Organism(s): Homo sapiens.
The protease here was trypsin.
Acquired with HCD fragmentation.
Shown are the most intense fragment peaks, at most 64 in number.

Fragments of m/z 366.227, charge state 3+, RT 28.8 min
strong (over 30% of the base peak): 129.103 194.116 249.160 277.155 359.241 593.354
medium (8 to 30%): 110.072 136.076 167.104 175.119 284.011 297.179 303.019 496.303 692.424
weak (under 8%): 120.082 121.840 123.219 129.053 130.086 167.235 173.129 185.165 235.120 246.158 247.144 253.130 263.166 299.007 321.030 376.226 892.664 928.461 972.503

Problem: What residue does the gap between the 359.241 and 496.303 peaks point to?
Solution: The peaks are 137.062 apart, matching histidine (H) with residue mass 137.059.

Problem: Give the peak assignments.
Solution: 175.119 is y1, 246.158 is y2, 359.241 is y3, 496.303 is y4, 593.354 is y5, 297.179 is y5^2, 692.424 is y6, 376.226 is internal YIV, 110.072 is H immonium, 136.076 is Y immonium

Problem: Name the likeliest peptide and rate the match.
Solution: {"KYIVPHLAR": "near certain"}

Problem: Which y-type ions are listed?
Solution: y1, y2, y3, y4, y5 and y6.